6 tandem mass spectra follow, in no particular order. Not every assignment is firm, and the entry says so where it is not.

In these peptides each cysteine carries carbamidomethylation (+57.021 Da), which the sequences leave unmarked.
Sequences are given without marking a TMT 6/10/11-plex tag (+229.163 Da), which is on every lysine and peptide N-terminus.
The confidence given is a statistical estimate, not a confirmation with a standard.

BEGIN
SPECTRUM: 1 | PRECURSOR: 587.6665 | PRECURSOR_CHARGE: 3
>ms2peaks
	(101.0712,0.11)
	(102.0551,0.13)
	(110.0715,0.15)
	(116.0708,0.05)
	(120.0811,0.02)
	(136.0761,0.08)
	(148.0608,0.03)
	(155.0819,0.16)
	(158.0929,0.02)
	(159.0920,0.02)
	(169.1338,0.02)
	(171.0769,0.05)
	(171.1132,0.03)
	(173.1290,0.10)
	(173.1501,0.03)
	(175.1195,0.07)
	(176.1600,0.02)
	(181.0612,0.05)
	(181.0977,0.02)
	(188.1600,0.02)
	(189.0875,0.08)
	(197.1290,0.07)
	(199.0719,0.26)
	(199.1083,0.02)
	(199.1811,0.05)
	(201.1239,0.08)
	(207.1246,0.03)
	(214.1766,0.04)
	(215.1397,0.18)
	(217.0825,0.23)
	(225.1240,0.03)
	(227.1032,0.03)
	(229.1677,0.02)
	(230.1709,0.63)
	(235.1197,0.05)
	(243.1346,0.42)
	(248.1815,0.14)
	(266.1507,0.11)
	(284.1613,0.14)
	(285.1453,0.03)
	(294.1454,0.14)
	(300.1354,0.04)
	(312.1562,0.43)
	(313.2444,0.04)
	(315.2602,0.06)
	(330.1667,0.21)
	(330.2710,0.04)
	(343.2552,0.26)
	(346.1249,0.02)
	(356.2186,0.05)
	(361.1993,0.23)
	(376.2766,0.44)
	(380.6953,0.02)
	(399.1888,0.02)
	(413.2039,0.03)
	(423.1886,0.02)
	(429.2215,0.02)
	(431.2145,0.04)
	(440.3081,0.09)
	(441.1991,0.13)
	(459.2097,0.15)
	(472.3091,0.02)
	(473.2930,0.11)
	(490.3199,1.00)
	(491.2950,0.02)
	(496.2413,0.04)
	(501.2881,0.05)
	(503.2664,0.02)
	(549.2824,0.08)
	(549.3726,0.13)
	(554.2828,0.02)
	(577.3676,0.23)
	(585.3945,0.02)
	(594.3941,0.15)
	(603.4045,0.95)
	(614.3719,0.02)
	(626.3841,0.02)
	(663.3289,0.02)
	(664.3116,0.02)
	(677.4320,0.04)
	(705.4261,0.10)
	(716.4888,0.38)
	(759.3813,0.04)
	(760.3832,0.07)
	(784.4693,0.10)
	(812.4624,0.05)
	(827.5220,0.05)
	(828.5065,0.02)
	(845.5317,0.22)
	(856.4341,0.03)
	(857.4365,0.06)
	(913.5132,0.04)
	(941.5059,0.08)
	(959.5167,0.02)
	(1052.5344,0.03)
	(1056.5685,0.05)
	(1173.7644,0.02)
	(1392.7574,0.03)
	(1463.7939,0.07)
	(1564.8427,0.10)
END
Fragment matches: 116.07 y1+ +P, 959.52 y7+, 1056.57 y8+ +P, 343.26 b1+ +L, 440.31 b2+ +P, 577.37 b3+ +H, 705.43 b4+ +Q, 227.10 y2-H2O+, 941.51 y7-H2O+, 784.47 b5-H2O+, 315.26 a1+, 549.37 a3+, 677.43 a4+, 101.07 imm. Q, 102.06 imm. E, 110.07 imm. H, 159.09 imm. W, 230.17 cleaved tag
Peptide: LPHQPGGKGWEP (prob. 75%); alternatively something else (prob. 25%)

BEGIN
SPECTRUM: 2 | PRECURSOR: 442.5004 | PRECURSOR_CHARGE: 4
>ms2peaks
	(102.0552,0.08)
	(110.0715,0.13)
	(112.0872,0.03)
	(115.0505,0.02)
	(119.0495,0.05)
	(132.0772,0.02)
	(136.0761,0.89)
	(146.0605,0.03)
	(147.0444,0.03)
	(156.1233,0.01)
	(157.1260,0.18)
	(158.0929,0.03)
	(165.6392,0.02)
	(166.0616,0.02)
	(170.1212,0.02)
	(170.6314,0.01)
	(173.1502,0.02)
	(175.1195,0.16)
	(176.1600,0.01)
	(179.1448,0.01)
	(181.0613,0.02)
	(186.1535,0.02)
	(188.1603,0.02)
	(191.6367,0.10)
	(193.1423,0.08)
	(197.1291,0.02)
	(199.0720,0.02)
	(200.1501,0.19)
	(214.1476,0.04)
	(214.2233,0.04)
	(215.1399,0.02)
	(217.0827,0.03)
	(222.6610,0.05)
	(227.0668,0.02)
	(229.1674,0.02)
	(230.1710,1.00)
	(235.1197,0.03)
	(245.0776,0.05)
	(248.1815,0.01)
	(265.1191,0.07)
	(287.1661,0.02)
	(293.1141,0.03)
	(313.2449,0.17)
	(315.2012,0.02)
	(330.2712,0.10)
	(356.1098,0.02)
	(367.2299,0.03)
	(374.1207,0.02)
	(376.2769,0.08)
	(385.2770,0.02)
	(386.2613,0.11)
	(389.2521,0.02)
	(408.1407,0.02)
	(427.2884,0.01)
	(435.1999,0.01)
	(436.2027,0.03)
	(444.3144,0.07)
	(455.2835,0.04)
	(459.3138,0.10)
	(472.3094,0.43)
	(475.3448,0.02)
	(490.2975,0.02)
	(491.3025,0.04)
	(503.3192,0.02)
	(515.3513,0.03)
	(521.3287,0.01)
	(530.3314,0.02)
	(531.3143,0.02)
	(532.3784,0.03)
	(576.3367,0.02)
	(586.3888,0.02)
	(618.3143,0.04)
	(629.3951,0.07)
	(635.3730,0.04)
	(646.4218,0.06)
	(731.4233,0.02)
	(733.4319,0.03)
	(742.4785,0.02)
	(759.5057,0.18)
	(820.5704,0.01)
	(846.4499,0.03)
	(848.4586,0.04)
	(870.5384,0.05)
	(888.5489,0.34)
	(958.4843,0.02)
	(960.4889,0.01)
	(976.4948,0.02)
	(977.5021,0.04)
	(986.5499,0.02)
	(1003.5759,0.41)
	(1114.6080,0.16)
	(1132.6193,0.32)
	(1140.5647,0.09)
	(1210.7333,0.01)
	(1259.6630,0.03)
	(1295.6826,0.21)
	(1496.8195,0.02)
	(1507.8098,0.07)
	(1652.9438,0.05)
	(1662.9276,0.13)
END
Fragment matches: no ion series assigned
Peptide: none found

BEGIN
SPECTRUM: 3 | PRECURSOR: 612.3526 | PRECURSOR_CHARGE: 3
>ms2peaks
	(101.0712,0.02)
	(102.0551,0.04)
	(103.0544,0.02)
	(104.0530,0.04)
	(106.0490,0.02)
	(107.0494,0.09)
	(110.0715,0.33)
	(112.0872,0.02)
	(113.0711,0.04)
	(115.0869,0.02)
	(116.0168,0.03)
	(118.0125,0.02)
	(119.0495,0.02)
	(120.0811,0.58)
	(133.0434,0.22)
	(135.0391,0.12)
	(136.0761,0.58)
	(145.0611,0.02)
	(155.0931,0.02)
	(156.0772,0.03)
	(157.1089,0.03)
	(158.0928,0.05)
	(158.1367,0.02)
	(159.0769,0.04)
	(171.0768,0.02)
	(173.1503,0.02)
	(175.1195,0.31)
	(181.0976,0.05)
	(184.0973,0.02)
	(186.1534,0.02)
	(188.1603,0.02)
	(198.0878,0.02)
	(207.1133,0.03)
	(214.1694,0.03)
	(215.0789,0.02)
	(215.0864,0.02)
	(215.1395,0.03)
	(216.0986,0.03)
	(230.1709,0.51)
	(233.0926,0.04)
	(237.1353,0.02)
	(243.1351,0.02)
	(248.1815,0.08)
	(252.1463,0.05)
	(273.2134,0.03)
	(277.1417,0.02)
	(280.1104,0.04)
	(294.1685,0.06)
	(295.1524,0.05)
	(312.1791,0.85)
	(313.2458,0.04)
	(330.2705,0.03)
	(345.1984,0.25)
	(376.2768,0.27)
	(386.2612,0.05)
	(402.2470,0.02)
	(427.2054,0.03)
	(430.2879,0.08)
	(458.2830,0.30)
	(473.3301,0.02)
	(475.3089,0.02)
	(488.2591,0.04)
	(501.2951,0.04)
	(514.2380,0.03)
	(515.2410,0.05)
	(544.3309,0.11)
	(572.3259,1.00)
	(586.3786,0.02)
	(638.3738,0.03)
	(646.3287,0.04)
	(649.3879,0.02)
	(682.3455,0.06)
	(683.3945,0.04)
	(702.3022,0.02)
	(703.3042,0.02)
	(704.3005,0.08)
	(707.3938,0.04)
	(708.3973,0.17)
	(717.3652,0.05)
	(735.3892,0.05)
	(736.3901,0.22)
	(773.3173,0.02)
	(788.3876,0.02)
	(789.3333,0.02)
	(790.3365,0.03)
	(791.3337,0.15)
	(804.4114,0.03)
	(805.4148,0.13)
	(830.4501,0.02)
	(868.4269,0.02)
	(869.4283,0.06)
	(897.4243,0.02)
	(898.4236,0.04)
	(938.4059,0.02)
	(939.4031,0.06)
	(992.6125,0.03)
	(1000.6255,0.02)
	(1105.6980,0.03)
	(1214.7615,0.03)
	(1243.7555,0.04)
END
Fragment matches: no ion series assigned
Peptide: no confident match

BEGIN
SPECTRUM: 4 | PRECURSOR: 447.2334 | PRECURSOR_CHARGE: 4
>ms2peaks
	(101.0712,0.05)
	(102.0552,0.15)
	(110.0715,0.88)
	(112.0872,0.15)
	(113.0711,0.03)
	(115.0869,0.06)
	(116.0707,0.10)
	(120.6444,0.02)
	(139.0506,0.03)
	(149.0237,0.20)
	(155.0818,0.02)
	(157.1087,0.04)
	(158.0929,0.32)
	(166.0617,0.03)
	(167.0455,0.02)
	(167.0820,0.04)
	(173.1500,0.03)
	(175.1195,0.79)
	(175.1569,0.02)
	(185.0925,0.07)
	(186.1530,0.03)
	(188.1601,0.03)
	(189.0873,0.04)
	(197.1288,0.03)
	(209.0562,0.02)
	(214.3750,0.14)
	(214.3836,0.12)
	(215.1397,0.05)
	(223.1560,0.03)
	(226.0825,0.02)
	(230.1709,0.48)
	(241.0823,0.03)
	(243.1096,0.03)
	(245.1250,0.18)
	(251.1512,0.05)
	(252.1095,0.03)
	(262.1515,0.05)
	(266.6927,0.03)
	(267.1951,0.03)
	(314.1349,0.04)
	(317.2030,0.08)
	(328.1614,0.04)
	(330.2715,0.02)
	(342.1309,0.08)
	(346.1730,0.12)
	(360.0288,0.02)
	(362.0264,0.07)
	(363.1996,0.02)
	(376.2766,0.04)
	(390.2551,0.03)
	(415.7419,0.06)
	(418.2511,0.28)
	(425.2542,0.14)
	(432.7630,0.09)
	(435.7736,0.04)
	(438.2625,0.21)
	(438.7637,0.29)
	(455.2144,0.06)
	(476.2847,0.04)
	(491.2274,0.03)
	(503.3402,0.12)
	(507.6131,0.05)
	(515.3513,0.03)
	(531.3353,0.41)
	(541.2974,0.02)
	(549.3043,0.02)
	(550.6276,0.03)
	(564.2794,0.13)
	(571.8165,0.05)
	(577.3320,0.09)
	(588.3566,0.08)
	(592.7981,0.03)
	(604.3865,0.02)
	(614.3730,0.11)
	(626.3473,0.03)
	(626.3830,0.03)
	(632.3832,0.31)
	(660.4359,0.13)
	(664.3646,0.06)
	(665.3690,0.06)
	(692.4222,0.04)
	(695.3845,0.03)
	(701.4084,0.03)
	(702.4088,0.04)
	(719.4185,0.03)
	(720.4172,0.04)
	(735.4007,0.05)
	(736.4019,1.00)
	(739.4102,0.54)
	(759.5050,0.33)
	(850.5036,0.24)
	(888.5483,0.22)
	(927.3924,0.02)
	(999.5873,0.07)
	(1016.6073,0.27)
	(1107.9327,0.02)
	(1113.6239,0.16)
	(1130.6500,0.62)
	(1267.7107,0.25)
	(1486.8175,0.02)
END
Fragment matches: no ion series assigned
Peptide: none found

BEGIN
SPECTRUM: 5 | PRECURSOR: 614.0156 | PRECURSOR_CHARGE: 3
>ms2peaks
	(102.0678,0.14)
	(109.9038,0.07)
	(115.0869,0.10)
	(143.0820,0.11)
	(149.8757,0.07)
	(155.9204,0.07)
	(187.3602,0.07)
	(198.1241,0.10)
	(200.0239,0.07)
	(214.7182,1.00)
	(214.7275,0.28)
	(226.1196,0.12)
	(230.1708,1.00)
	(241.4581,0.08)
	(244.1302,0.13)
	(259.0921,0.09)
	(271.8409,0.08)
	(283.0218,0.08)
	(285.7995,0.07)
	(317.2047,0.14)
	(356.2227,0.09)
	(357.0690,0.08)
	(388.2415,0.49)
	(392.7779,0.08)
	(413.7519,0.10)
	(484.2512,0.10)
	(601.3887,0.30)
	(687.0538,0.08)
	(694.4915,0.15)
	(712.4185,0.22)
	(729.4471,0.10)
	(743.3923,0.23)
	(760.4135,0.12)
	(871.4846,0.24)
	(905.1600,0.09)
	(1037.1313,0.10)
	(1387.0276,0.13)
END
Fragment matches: no ion series assigned
Peptide: unassigned

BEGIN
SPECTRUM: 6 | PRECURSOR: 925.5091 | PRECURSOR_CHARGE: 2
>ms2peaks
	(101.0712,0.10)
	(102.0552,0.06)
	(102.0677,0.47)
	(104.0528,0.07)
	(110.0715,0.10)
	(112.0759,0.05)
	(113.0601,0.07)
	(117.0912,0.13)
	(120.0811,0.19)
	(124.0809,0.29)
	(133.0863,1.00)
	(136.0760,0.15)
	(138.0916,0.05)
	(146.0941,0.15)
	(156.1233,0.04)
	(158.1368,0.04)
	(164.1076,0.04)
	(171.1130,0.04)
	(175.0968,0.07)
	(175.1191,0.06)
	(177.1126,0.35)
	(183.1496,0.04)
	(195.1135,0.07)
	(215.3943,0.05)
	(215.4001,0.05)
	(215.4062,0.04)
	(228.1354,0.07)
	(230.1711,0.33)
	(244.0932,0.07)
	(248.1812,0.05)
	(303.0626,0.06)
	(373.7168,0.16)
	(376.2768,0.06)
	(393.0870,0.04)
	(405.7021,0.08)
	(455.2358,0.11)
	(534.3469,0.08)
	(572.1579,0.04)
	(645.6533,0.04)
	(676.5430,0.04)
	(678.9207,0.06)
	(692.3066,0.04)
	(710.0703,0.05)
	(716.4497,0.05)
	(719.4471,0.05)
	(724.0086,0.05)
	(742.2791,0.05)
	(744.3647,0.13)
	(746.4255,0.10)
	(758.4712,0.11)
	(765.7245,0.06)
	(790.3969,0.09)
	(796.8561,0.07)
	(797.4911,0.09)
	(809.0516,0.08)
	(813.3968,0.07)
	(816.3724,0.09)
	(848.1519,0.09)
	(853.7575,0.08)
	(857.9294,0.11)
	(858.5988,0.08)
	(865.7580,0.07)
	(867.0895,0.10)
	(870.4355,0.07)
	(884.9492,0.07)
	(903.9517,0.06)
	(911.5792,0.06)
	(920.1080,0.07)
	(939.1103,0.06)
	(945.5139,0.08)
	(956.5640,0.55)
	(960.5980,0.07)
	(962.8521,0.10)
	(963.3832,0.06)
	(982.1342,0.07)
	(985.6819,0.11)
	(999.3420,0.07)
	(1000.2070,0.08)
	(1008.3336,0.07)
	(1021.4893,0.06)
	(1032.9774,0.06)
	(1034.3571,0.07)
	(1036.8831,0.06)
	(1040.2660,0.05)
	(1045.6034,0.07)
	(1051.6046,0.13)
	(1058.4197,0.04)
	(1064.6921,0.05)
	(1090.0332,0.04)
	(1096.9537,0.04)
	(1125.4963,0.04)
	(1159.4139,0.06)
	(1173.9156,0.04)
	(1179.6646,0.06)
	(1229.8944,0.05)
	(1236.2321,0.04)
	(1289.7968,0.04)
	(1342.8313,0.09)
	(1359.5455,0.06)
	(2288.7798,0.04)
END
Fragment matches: no ion series assigned
Peptide: not identified

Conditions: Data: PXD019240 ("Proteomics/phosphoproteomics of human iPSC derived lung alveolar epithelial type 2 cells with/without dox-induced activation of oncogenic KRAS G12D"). Taxonomy: Homo sapiens. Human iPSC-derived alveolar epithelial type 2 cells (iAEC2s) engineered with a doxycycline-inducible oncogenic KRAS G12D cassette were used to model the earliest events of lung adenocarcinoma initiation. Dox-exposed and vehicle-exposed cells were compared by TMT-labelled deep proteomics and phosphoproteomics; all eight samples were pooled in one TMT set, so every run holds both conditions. The protease here was trypsin. Source instrument: Q Exactive HF-X. Note that fragments of known charge are reported as if singly charged.